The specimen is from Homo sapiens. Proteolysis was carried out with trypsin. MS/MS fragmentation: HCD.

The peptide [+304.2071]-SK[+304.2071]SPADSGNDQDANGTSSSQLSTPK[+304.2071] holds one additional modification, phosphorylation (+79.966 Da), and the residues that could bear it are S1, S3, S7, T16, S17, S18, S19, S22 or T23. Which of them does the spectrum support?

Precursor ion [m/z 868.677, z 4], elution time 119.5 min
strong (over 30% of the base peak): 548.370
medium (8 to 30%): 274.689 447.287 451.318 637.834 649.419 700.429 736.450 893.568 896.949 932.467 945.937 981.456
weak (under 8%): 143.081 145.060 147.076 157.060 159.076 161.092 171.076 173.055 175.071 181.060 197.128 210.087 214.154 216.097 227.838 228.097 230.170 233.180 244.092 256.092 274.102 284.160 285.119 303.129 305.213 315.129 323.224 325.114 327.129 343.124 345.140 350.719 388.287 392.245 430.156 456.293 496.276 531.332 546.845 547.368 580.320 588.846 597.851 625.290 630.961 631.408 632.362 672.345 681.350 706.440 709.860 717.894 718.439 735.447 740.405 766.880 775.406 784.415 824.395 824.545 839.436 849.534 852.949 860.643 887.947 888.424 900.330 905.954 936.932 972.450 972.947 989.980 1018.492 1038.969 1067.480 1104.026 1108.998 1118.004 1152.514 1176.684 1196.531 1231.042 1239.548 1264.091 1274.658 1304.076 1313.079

The location is S3: [+304.2071]-SK[+304.2071]S[+79.9663]PADSGNDQDANGTSSSQLSTPK[+304.2071]. The evidence from b1 at 392.245 and b2 at 824.545 fits S3 and not S1. b5++ at 580.320, b6++ at 637.834 and b6 at 1274.658 can be explained by S3 but not by S7. Agreement with b6++ at 637.834, b12++ at 945.937 and b13++ at 981.456 is found for S3 but not for T16.

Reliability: fairly confident
Fragment assignments: 451.318 (y1) | 548.370 (y2) | 274.689 (y2++) | 649.419 (y3) | 736.450 (y4) | 849.534 (y5) | 392.245 (b1) | 824.545 (b2) | 496.276 (b3++) | 580.320 (b5++) | 1274.658 (b6) | 637.834 (b6++) | 681.350 (b7++) | 709.860 (b8++) | 766.880 (b9++) | 824.395 (b10++) | 888.424 (b11++) | 945.937 (b12++) | 981.456 (b13++) | 631.408 (y3-H2O) | 718.439 (y4-H2O) | 1018.492 (y17-H2O++) | 893.568 (b3-H3PO4) | 447.287 (b3-H3PO4++) | 531.332 (b5-H3PO4++) | 1176.684 (b6-H3PO4) | 588.846 (b6-H3PO4++) | 632.362 (b7-H3PO4++) | 672.345 (b7-H2O++) | 717.894 (b9-H3PO4++) | 775.406 (b10-H3PO4++) | 839.436 (b11-H3PO4++) | 896.949 (b12-H3PO4++) | 936.932 (b12-H2O++) | 932.467 (b13-H3PO4++) | 972.450 (b13-H2O++) | 972.947 (b13-NH3++) | 1108.998 (b16-NH3++) | 1152.514 (b17-NH3++) | 1239.548 (b19-NH3++) | 145.060 (int. SG) | 147.076 (int. SS-CO) | 157.060 (int. SS-H2O) | 159.076 (int. GT) | 175.071 (int. SS) | 216.097 (int. SQ) | 244.092 (int. DQ) | 256.092 (int. ADS-H2O) | 274.102 (int. ADS) | 285.119 (int. SSQ-H2O) | 303.129 (int. SSQ) | 315.129 (int. QDA) | 430.156 (int. DQDA) | 305.213 (tag ion)